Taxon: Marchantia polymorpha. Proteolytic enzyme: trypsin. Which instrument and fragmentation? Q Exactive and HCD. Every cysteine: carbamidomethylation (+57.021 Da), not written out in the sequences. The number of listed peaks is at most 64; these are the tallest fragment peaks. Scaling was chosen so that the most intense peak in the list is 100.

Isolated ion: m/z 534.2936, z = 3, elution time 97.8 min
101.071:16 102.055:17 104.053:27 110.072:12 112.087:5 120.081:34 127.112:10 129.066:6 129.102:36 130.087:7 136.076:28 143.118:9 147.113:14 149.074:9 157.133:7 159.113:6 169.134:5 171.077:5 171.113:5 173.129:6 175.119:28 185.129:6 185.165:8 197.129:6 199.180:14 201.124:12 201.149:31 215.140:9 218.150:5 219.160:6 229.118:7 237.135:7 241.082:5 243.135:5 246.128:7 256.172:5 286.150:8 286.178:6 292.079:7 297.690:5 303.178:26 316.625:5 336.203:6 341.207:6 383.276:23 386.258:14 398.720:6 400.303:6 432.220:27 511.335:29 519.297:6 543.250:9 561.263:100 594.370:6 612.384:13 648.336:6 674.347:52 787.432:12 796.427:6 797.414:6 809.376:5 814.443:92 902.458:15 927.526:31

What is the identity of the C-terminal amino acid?
R, arginine.

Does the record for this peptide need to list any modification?
The answer is no.

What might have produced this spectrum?
RLIQTSDLIEEQR 99%

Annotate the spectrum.
101.071: imm. Q, 102.055: imm. E, 112.087: imm. R-NH3, 175.119: y1, 201.124: internal DL-CO, 215.140: internal IE-CO, 229.118: internal DL, 243.135: internal IE, 256.172: b4²⁺, 286.150: y2-NH3, 297.690: b5-H2O²⁺, 303.178: y2, 341.207: b6-H2O²⁺, 383.276: b3, 398.720: b7-H2O²⁺, 432.220: y3, 511.335: b4, 543.250: y4-H2O, 561.263: y4, 594.370: b5-H2O, 612.384: b5, 674.347: y5, 787.432: y6, 796.427: b7-H2O, 797.414: b7-NH3, 814.443: b7, 902.458: y7, 927.526: b8
Probably co-isolated: VHVTQEDFEMAVAK (3+), giving 147.113: y1, 218.150: y2, 237.135: b2, 336.203: b3, 519.297: y5, 648.336: y6, 809.376: b7